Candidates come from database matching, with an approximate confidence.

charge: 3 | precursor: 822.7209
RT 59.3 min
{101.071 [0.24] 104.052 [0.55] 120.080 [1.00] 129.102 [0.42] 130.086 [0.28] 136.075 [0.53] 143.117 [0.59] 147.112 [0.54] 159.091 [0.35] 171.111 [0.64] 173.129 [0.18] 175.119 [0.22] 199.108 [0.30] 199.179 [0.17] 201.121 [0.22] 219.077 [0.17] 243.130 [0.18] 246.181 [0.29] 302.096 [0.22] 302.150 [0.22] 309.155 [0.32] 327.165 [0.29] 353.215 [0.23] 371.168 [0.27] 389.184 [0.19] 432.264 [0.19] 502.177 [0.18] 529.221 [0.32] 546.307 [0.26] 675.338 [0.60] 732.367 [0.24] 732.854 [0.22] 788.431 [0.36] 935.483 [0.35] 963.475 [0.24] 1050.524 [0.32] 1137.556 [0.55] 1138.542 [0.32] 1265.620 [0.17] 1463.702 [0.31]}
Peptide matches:
- GLMSIEDDAAPTQSDFIENWVK (99%)
Molecular formula: C108H164N26O38S; Theoretical neutral mass: 2465.1421 Da; Explained intensity: 83%; Bond coverage: 14 of 21; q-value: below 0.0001; Measured neutral mass: 2465.141 Da; Residues whose order the peaks leave open: G1-L2, I5-A10, P11-T12
Interpreted peaks: 101.071 = Imm-Q, 104.052 = Imm-M, 120.080 = Imm-F, 129.102 = y1-H2O, 130.086 = y1-NH3, 143.117 = a2, 147.112 = y1, 159.091 = Imm-W, 171.111 = b2, 173.129 = int(SI-CO), 199.108 = int(PT), 201.121 = int(SI), 219.077 = int(MS), 246.181 = y2, 302.096 = int(DDA), 302.150 = b3, 309.155 = int(PTQ-H2O), 327.165 = int(PTQ), 371.168 = b4-H2O, 389.184 = b4, 432.264 = y3, 529.221 = int(PTQSD), 546.307 = y4, 675.338 = y5, 732.367 = y12++, 788.431 = y6, 935.483 = y7, 1050.524 = y8, 1137.556 = y9, 1265.620 = y10, 1463.702 = y12

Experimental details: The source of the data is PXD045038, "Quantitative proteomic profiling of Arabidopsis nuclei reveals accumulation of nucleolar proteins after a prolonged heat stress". This one is from Arabidopsis thaliana. Sample conditions: strain: Col-0; material: seedling nuclei; time: 15-day-old seedlings; medium: MS medium with 1% sucrose; extract: nuclear protein extract. Proteolytic enzyme: trypsin. Measured on Q Exactive Plus.